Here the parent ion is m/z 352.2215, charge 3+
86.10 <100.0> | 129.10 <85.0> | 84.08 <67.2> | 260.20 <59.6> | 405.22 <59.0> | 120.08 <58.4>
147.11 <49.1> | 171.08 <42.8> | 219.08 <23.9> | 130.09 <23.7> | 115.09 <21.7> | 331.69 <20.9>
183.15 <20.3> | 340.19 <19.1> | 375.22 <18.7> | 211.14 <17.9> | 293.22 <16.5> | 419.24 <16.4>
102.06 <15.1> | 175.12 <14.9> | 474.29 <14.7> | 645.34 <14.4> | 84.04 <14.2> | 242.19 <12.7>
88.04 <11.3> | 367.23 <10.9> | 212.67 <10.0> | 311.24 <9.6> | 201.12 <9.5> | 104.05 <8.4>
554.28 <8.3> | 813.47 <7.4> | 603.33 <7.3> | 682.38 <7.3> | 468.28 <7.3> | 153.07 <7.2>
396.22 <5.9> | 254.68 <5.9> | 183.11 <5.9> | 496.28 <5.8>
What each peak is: 147.11 y1 | 260.20 y2 | 375.22 y3 | 474.29 y4 | 603.33 y5 | 813.47 y7 | 242.19 b2 | 129.10 y1-H2O | 130.09 y1-NH3 | 311.24 a3 | 340.19 internal-PLE | 468.28 internal-KPLE | 554.28 internal-PLEVD | 84.04 immonium E-H2O | 84.08 immonium K-NH3 | 86.10 immonium L/I | 88.04 immonium D | 102.06 immonium E
Peptide call: LKPLEVDLK, 99%
Mods: none
Formula: C49H87N11O14
Bond coverage: 6 of 8
Measured neutral mass: 1053.643 Da
Residues whose order the peaks leave open: L1-K2, P3-L4

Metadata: Organisms in this study: Aedes aegypti and Dengue virus. Digestion protease: trypsin.